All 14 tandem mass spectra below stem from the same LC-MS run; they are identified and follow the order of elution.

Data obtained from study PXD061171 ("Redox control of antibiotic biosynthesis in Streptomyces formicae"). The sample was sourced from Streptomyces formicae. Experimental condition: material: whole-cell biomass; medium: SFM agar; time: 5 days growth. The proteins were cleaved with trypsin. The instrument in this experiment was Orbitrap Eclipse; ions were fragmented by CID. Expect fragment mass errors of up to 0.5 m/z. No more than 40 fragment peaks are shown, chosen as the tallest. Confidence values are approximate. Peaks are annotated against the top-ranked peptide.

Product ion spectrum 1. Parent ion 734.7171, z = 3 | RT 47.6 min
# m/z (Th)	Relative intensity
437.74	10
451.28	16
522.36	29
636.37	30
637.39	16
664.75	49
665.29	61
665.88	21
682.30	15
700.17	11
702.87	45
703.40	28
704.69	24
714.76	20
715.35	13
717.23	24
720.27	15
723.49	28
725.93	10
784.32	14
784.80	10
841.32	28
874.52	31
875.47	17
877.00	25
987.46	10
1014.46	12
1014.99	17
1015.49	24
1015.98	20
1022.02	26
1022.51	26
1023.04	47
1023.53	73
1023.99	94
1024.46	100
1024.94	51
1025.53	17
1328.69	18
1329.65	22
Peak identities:
* 437.74 = y5++
* 451.28 = y1
* 522.36 = y2
* 636.37 = y3
* 637.39 = y3 isotope
* 665.29 = b8++
* 715.35 = b9++
* 784.32 = b10++
* 841.32 = b11++
* 874.52 = y5
* 875.47 = y5 isotope
* 1328.69 = b8
Peptide: [+304.2071]-GRPQYC[+57.0215]FDTHNAK[+304.2071], probability 0.90

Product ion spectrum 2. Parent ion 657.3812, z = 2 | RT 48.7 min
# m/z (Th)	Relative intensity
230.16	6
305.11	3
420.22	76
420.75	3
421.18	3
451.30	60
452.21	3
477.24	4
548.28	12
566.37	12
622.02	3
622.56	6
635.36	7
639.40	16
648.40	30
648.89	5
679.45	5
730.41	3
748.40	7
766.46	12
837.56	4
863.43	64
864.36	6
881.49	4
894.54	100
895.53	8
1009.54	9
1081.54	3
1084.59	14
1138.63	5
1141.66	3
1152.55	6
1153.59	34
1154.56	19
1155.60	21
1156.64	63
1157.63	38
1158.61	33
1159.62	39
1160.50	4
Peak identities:
* 420.22 = b1
* 451.30 = y1
* 452.21 = y1 isotope
* 477.24 = b2
* 548.28 = b3
* 566.37 = y2
* 635.36 = b4
* 648.40 = parent-H2O++
* 679.45 = y3
* 730.41 = b5-H2O
* 766.46 = y4
* 837.56 = y5
* 863.43 = b6
* 864.36 = b6 isotope
* 894.54 = y6
* 895.53 = y6 isotope
Peptide: [+304.2071]-DGASLDK[+304.2071], probability 0.99

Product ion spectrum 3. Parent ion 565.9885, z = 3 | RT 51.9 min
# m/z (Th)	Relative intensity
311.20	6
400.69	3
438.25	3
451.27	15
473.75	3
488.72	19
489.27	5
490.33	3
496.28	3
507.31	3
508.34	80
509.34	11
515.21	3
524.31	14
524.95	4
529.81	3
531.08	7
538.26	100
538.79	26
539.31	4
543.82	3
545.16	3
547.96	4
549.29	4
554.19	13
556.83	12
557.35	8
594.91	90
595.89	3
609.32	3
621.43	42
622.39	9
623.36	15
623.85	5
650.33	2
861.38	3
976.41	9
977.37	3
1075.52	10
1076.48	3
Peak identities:
* 311.20 = y3++
* 451.27 = y1
* 488.72 = b6++
* 508.34 = y2
* 509.34 = y2 isotope
* 538.26 = b7++
* 594.91 = b8++
* 621.43 = y3
* 622.39 = y3 isotope
* 623.36 = b9++ or y9-H2O++
* 861.38 = b5
* 976.41 = b6
* 977.37 = b6 isotope
* 1075.52 = b7
* 1076.48 = b7 isotope
Peptide: [+304.2071]-QGQENDVIGK[+304.2071], probability 0.99

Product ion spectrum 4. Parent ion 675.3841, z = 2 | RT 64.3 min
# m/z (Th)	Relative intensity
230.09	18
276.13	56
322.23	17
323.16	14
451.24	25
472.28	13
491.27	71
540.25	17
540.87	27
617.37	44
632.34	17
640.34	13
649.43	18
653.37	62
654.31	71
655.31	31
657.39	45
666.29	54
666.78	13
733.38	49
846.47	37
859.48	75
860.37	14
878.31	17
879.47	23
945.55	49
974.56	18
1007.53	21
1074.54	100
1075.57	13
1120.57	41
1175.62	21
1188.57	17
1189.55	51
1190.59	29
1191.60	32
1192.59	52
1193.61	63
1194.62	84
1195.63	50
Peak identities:
* 276.13 = y2
* 491.27 = b2
* 617.37 = y5
* 666.29 = parent-H2O++
* 733.38 = b4
* 846.47 = b5
* 859.48 = y7
* 860.37 = y7 isotope
* 945.55 = b6
* 974.56 = y8
* 1074.54 = b7
* 1075.57 = b7 isotope
* 1175.62 = b8
Peptide: [+304.2071]-ADLELVETR, probability 0.99

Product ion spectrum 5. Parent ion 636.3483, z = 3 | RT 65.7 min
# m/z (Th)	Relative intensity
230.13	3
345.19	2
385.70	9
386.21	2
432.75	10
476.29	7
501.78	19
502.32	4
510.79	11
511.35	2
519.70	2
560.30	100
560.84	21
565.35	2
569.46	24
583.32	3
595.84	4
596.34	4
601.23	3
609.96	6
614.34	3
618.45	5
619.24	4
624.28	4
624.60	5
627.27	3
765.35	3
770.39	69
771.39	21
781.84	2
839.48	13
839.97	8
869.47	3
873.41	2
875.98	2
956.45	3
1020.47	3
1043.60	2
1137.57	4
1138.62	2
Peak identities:
* 345.19 = y3
* 385.70 = y8++
* 432.75 = b6++
* 476.29 = b7++
* 510.79 = b8-H2O++
* 560.30 = b9-H2O++
* 569.46 = b9++
* 765.35 = b5
* 770.39 = y8
* 771.39 = y8 isotope
* 869.47 = y9
* 956.45 = y10
* 1020.47 = b8-H2O
* 1043.60 = y11
* 1137.57 = b9
* 1138.62 = b9 isotope
Peptide: [+304.2071]-AGGFQVSSVPGDGVVAR, probability 0.90

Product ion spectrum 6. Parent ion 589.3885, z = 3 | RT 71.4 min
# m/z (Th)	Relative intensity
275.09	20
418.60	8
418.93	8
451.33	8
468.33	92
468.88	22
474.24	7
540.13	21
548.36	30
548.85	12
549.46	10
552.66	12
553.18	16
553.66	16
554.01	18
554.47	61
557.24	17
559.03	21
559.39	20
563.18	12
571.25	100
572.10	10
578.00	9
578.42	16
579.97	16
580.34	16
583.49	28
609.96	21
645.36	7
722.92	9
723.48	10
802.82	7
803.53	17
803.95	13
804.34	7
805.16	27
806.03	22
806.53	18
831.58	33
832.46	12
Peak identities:
* 418.93 = b2++
* 451.33 = y1
* 468.33 = b3++
* 548.36 = y2
* 583.49 = parent-H2O+++
* 609.96 = b5++
* 831.58 = y4
* 832.46 = y4 isotope
Peptide: [+304.2071]-K[+304.2071]VVPWPK[+304.2071], probability 0.95

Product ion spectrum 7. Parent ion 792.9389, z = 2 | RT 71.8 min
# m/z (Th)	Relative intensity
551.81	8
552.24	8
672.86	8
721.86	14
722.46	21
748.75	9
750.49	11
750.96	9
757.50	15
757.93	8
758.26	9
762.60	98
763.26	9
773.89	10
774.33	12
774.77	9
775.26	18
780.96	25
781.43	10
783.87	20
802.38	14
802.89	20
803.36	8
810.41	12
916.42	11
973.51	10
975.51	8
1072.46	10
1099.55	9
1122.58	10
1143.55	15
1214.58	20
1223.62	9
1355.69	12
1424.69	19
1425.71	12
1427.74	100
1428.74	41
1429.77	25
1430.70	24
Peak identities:
* 775.26 = y7
* 783.87 = parent-H2O++
* 810.41 = b5
* 973.51 = b6
* 975.51 = y9
* 1072.46 = b7
* 1122.58 = y10
* 1143.55 = b8
* 1214.58 = b9
* 1223.62 = y11
Peptide: [+304.2071]-GTFAEYVAAPVR, probability 0.90

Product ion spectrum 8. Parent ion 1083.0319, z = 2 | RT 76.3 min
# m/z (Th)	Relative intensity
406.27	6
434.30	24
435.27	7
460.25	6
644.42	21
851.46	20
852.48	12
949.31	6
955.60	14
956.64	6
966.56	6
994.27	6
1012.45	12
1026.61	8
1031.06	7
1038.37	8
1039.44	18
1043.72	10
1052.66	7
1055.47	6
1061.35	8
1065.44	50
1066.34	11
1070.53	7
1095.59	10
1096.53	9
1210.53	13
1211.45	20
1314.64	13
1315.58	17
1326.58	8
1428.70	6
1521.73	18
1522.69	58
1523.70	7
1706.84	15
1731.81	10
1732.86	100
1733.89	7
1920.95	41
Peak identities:
* 406.27 = a1
* 434.30 = b1
* 435.27 = b1 isotope
* 460.25 = y4
* 644.42 = b3
* 851.46 = y7
* 852.48 = y7 isotope
* 949.31 = y8-NH3
* 955.60 = b6
* 956.64 = b6 isotope
* 966.56 = y8
* 1052.66 = b7-H2O
* 1070.53 = b7
* 1095.59 = y9
* 1210.53 = y10
* 1314.64 = b9
* 1521.73 = y13
* 1731.81 = y15
Peptide: [+304.2071]-EPLPVDDEDLYDVDAR, probability 0.90

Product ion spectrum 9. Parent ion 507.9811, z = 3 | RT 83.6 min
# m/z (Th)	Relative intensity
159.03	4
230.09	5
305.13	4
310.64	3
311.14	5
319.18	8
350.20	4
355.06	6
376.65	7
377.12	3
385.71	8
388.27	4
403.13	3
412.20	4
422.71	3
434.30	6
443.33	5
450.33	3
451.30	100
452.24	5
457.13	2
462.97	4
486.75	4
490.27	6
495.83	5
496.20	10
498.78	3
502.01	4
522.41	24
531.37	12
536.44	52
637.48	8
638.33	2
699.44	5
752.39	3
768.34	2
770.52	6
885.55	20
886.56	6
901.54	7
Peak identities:
* 159.03 = imm(W)
* 319.18 = y2++
* 350.20 = b4++
* 412.20 = y4++
* 443.33 = b6++
* 451.30 = y1
* 452.24 = y1 isotope
* 496.20 = y6++
* 531.37 = b2
* 536.44 = b7++
* 637.48 = y2
* 638.33 = y2 isotope
* 699.44 = b4
* 752.39 = y3
* 770.52 = b5
* 885.55 = b6
* 886.56 = b6 isotope
Peptide: [+304.2071]-LIPAADWK[+304.2071], probability 0.99

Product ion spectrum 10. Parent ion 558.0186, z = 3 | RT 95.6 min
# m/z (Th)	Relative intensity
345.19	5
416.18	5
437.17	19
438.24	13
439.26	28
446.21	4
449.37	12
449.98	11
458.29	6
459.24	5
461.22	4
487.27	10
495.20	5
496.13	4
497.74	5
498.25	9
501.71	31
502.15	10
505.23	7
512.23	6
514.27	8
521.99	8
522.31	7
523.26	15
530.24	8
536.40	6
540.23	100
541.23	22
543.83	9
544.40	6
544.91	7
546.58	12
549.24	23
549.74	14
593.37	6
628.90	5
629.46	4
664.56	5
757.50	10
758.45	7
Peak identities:
* 345.19 = y3
* 416.18 = y4
* 487.27 = y5
* 543.83 = b8++
* 628.90 = b10++
* 664.56 = b11++
* 757.50 = y8
Peptide: [+304.2071]-ALLLTVNGVAAGLR, probability 0.90

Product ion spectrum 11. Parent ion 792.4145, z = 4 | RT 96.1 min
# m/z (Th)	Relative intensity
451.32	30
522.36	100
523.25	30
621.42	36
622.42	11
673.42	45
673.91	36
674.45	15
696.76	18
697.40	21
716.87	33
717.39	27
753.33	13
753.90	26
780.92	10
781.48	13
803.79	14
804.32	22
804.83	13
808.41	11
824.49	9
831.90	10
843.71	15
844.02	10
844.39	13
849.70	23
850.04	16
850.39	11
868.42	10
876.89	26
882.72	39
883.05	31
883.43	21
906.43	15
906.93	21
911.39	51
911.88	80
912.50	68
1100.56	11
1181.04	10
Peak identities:
* 451.32 = y1
* 522.36 = y2
* 523.25 = y2 isotope
* 621.42 = y3
* 622.42 = y3 isotope
* 673.42 = y10++
* 716.87 = y11++
* 780.92 = y12++
* 808.41 = b4
* 831.90 = y13++
* 868.42 = b11++
* 911.88 = b12++
* 1100.56 = b6
* 1181.04 = b18++
Peptide: [+304.2071]-NLFEYEYELTQSPAGANQWVAK[+304.2071], probability 0.90

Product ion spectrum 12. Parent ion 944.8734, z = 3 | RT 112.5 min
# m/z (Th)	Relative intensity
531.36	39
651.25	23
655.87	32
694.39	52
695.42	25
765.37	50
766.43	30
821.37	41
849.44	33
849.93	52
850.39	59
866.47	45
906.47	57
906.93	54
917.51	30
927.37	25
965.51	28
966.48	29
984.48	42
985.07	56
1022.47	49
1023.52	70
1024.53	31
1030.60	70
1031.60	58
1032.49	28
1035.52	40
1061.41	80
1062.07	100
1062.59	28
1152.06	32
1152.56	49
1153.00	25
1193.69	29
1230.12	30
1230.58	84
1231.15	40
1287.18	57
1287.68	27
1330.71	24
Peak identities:
* 531.36 = y5
* 694.39 = y6
* 695.42 = y6 isotope
* 765.37 = y7
* 766.43 = y7 isotope
* 821.37 = b13++
* 849.93 = b14++
* 866.47 = y8
* 906.47 = b15++
* 917.51 = b6
* 965.51 = y9
* 984.48 = b17++
* 1022.47 = y10
* 1030.60 = b7
* 1031.60 = b7 isotope
* 1152.06 = b20++
* 1230.12 = b22++
* 1287.68 = y13-H2O
Peptide: [+304.2071]-GIEAEILPTVAELGIGVTAYGVLSR, probability 0.90

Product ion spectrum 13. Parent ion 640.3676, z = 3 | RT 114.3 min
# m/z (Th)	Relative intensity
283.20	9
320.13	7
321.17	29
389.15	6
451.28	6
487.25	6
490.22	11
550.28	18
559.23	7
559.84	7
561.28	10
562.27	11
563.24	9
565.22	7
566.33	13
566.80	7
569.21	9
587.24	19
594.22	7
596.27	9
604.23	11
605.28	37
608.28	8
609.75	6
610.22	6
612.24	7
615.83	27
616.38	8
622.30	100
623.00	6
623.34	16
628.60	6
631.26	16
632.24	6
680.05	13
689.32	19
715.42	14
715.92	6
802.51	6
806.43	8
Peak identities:
* 389.15 = y3
* 490.22 = y4
* 550.28 = b10-H2O++ or y13-H2O++
* 561.28 = y5
* 609.75 = y14++
* 615.83 = b11++
* 680.05 = b13++
* 689.32 = y7
* 715.42 = b14++
* 806.43 = b16-H2O++
Peptide: [+304.2071]-VVVVTGGGSGIGAATVDR, probability 0.90

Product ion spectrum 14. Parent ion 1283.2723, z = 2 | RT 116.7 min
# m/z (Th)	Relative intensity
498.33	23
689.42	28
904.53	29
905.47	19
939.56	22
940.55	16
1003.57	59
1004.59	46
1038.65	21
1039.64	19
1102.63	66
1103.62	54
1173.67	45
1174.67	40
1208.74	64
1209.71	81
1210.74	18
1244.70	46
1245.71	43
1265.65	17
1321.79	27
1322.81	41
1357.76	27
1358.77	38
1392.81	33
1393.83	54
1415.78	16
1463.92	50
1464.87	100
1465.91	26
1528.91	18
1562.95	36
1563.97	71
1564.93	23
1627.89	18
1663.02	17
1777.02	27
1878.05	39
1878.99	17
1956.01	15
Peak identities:
* 498.33 = y4
* 689.42 = b4
* 904.53 = b6
* 905.47 = b6 isotope
* 939.56 = y8
* 940.55 = y8 isotope
* 1003.57 = b7
* 1004.59 = b7 isotope
* 1038.65 = y9
* 1102.63 = b8
* 1103.62 = b8 isotope
* 1173.67 = b9
* 1174.67 = b9 isotope
* 1208.74 = y11
* 1244.70 = b10
* 1245.71 = b10 isotope
* 1321.79 = y12
* 1357.76 = b11
* 1392.81 = y13
* 1463.92 = y14
* 1562.95 = y15
Peptide: [+304.2071]-AALETNVVAALGLVQEALPLLR, probability 0.90